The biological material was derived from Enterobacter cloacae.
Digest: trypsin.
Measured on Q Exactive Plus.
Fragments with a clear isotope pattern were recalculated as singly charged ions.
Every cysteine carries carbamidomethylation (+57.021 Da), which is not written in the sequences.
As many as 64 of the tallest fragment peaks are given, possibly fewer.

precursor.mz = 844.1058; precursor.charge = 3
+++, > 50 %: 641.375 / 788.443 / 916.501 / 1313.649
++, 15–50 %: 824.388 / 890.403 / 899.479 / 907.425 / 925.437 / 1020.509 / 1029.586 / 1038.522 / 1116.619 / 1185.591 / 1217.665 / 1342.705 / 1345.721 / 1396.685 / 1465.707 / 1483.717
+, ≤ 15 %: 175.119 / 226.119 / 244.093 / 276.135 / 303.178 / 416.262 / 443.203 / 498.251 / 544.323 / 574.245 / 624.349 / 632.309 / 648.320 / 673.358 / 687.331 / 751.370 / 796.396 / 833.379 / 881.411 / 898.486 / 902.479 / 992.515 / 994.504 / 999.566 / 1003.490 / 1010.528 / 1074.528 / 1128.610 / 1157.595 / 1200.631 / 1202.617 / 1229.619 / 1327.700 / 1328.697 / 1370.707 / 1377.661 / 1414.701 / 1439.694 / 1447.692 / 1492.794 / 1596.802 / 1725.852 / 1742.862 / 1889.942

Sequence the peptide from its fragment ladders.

Charge 3+ and m/z 844.1058 put the neutral mass of the precursor at 2529.296 Da.

y series | from C-terminus | start H2O + H+ (19.018):
y1 175.119: +156.101 = R
y2 303.178: +128.059 = Q
y3 416.262: +113.084 = L/I
y4 544.323: +128.061 = Q
y5 641.375: +97.052 = P
y6 788.443: +147.068 = F
y7 916.501: +128.058 = Q
y8 1029.586: +113.085 = L/I
y9 1116.619: +87.033 = S
y10 1217.665: +101.046 = T
y11 1345.721: +128.056 = Q
y12 1492.794: +147.073 = F
Between the last y ion and the whole peptide (MH+): 1037.51 = a gap, left open

b ladder as read from the N-terminus, with a proton (1.007) as the base:
b(n) 443.203: +442.196 = a gap, left open
b(n) 574.245: +131.042 = M
b(n) 687.331: +113.086 = L/I
b(n) 824.388: +137.057 = H
b(n) 925.437: +101.049 = T
b(n) 1038.522: +113.085 = L/I
b(n) 1185.591: +147.069 = F
b(n) 1313.649: +128.058 = Q
b(n) 1414.701: +101.052 = T
b(n) 1742.862: +328.161 = a gap, left open
b(n) 1889.942: +147.080 = F

That gives <442.196>MLHTLFQTSLQFPQLQR; these steps do not settle the rest. L = Leu or Ile.

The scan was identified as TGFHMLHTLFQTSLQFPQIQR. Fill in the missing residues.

Gap 442.196 -> TGFH (442.196)
Total: 2529.295 Da calculated, 2529.296 Da from the precursor.

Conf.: secure
Matched peaks:
175.119	y1
226.119	int. PQ
276.135	int. FQ
303.178	y2
416.262	y3
443.203	b4
544.323	y4
574.245	b5
624.349	y5-NH3
641.375	y5
648.320	b11-H2O++
687.331	b6
751.370	b13++
788.443	y6
796.396	a7
824.388	b7
899.479	y7-NH3
907.425	b8-H2O
916.501	y7
925.437	b8
1010.528	a9
1020.509	b9-H2O
1029.586	y8
1038.522	b9
1116.619	y9
1157.595	a10
1185.591	b10
1200.631	y10-NH3
1217.665	y10
1313.649	b11
1328.697	y11-NH3
1345.721	y11
1396.685	b12-H2O
1414.701	b12
1483.717	b13-H2O
1492.794	y12
1596.802	b14-H2O
1725.852	b15-NH3
1742.862	b15
1889.942	b16